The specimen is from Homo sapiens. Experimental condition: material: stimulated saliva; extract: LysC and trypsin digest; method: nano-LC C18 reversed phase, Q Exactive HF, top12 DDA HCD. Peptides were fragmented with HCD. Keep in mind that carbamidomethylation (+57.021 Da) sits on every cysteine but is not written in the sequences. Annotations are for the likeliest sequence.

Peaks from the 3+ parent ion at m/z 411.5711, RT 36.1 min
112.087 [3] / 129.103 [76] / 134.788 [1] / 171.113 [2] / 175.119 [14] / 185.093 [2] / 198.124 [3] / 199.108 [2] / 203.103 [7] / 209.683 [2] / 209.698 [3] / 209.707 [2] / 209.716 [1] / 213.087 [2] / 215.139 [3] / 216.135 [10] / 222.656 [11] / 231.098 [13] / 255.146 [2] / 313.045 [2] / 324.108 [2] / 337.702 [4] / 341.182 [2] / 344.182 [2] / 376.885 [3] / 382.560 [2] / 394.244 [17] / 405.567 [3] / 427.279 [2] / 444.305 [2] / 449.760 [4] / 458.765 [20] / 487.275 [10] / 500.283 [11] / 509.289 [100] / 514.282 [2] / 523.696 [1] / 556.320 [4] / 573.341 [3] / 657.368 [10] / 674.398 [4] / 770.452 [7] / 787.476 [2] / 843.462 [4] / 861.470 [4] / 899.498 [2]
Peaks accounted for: 175.119 = y1, 444.305 = y3, 222.656 = y3++, 674.398 = y5, 337.702 = y5++, 787.476 = y6, 394.244 = y6++, 458.765 = y7++, 509.289 = y8++, 382.560 = y9+++, 216.135 = b2, 427.279 = y3-NH3, 556.320 = y4-NH3, 657.368 = y5-NH3, 770.452 = y6-NH3, 899.498 = y7-NH3, 449.760 = y7-H2O++, 500.283 = y8-H2O++, 198.124 = b2-H2O, 199.108 = b2-NH3, 405.567 = p-H2O+++, 203.103 = int(TE-CO), 213.087 = int(TE-H2O), 215.139 = int(IT), 231.098 = int(TE), 344.182 = int(TEI), 112.087 = immonium R-NH3
Match: SKTEITELRR
Assignment confidence: very high
Modifications: none
Intensity explained: 68%
Bond coverage: 7 of 9
Observed mass: 1231.691 Da